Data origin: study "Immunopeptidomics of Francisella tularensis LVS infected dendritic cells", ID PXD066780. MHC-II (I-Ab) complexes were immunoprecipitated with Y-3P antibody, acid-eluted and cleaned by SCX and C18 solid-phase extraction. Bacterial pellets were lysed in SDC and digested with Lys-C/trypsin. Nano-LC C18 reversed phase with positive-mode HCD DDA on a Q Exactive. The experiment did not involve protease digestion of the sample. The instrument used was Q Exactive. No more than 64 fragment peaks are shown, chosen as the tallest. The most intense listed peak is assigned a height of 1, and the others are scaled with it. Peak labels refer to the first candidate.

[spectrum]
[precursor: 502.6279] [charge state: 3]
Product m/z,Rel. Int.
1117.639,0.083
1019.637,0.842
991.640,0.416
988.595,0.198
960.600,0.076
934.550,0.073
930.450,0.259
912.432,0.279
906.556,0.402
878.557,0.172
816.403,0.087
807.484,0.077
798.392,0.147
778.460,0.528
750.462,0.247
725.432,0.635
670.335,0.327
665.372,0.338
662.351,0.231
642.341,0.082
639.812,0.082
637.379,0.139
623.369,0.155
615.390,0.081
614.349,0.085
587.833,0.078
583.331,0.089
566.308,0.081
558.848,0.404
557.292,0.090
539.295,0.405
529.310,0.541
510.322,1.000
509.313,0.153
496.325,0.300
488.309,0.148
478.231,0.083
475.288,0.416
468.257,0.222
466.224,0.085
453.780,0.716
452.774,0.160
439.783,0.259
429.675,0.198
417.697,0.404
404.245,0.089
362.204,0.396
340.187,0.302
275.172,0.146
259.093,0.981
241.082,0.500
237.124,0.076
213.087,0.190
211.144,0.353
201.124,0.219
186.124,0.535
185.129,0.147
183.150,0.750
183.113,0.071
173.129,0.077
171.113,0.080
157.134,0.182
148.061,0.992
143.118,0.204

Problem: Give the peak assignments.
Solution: 148.061: y1 +E | 807.484: b7 | 404.245: b7 2+ | 906.556: b8 +V | 453.780: b8 2+ | 1019.637: b9 +I | 510.322: b9 2+ | 558.848: b10 2+ +P | 615.390: b11 2+ +I | 259.093: y2-H2O | 878.557: a8 | 991.640: a9 | 340.187: internal-PIE | 566.308: internal-PRSPQ | 665.372: internal-PRSPQV

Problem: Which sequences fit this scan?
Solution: LKPRSPQVIPIEE [99%]

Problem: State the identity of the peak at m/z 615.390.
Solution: Ion b11 2+ is the peak at m/z 615.390: the first 11 residues (LKPRSPQVIPI), charge 2+.

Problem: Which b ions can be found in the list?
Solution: b7, b8, b9, b10 and b11.

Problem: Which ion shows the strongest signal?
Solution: It is b9 2+ at m/z 510.322: the first 9 residues (LKPRSPQVI), charge 2+.